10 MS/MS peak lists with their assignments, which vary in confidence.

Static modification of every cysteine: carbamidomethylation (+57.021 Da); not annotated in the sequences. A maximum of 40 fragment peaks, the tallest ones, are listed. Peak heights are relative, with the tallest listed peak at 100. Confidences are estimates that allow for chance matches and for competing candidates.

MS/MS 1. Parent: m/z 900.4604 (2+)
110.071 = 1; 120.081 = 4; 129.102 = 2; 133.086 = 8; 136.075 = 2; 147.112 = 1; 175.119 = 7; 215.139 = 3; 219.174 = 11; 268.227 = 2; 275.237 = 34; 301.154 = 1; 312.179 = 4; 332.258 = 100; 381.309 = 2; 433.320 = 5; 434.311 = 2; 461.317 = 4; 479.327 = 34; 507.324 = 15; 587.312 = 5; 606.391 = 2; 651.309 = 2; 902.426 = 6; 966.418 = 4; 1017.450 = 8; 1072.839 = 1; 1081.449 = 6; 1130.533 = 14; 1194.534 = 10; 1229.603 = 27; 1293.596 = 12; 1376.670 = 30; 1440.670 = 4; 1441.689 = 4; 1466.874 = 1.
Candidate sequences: not identified

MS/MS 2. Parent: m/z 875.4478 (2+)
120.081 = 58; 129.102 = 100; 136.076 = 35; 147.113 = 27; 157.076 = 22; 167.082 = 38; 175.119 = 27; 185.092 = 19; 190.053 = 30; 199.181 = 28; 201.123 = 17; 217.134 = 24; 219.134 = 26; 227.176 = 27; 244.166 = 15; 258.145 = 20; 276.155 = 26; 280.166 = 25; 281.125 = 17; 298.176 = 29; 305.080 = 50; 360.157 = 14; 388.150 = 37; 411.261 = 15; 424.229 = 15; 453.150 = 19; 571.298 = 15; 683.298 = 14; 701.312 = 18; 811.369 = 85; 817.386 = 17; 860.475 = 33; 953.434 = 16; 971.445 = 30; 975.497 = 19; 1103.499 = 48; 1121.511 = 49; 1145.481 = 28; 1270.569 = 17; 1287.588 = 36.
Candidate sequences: no peptide assigned

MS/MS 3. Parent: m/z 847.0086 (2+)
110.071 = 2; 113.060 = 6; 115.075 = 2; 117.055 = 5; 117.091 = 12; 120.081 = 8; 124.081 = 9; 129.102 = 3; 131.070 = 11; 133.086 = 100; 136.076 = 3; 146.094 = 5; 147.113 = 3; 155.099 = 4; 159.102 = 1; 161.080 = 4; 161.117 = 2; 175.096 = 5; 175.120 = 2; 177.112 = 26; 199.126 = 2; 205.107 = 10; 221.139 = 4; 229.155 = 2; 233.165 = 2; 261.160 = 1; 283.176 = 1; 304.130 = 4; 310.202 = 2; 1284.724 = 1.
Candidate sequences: unassigned

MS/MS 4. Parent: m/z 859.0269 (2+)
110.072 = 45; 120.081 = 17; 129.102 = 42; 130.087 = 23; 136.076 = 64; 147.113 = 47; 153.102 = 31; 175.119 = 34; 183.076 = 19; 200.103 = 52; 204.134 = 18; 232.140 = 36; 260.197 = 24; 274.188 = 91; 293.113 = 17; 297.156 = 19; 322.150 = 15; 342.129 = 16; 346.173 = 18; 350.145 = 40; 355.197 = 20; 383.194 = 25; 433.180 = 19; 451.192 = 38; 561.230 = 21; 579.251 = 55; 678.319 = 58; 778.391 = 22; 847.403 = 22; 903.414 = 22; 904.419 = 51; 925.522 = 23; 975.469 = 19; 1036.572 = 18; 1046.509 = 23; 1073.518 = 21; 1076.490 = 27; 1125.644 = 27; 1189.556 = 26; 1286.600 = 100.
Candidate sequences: unidentified

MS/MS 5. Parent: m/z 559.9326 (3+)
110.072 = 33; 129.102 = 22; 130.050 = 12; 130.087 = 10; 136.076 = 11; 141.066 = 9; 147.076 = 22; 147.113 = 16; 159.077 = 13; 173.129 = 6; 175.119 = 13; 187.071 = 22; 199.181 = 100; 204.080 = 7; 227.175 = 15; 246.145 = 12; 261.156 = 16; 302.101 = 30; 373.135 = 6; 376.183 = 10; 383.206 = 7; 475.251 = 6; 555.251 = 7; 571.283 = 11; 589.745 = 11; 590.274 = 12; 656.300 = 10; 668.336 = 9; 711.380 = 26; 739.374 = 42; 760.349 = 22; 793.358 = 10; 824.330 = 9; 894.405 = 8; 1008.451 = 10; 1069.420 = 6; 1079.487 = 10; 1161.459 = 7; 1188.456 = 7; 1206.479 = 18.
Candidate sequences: unidentified

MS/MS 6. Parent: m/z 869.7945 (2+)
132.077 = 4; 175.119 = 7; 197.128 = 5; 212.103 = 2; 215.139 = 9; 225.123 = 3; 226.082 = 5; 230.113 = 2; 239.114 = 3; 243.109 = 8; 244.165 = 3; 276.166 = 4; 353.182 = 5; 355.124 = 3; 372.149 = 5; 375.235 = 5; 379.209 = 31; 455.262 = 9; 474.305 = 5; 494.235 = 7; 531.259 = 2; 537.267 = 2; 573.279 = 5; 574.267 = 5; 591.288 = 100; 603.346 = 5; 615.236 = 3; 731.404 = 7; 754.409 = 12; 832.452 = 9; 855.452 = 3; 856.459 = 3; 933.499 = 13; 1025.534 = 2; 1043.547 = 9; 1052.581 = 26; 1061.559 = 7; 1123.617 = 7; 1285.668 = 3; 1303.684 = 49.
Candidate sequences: no confident match

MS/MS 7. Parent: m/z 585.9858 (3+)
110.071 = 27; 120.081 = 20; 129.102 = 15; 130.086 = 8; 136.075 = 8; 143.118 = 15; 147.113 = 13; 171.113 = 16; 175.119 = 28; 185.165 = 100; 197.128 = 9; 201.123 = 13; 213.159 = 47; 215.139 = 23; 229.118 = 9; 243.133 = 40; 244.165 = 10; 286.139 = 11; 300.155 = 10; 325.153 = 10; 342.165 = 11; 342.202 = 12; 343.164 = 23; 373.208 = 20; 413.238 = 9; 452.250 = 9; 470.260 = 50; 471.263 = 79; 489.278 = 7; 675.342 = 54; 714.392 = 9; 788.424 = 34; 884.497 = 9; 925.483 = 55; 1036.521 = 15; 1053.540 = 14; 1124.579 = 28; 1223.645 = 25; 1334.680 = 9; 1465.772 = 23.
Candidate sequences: none found

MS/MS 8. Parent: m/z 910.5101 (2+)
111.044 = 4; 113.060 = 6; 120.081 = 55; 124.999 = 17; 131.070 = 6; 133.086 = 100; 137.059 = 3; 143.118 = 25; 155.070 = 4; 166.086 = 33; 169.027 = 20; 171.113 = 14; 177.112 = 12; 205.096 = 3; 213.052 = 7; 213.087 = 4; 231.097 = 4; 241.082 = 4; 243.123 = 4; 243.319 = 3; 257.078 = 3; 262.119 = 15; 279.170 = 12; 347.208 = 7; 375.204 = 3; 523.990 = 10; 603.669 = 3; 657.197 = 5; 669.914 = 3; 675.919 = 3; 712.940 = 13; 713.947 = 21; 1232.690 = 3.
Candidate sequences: unknown

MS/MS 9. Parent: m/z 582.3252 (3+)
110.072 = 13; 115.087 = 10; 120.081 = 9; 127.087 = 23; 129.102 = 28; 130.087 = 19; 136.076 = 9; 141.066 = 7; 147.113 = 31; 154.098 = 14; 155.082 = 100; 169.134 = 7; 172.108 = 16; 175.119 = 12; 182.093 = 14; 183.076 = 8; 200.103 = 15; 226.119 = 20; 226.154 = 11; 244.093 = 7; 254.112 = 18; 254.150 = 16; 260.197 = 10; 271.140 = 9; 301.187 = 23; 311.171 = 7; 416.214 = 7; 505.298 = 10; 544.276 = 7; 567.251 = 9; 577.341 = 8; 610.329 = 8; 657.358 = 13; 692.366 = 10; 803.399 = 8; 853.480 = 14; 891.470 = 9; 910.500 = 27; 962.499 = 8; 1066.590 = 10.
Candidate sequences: no reliable match

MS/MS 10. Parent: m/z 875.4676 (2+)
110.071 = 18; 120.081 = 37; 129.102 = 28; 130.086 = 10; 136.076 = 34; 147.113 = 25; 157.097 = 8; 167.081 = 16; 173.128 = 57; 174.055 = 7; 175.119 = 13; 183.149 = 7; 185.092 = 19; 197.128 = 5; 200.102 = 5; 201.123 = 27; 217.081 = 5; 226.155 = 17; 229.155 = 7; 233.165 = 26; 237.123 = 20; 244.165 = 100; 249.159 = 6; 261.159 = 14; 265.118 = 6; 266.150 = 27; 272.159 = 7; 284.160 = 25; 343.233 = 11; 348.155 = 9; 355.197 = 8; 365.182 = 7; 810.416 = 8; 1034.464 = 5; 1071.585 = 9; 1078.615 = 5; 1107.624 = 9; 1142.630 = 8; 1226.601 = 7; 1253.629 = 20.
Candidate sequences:
1. LFPSVAGM[Oxidation]M[Oxidation]QLSLVPK, 60%
Peak annotations:
immonium F 120.081
y1-H2O 129.102
y1-NH3 130.086
y1 147.113
y2-H2O 226.155
a2 233.165
y2 244.165
b2 261.159
int PSV-H2O 266.150
int PSV 284.160
y3 343.233
int PSVA 355.197
y15-NH3^2 810.416
y10-CH4SO 1071.585
y11-CH4SO 1142.630

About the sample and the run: The study covers Spodoptera frugiperda and Trichoplusia ni. The digestion used trypsin. Processing: isotope clusters collapsed and converted to charge 1; other peaks left as measured.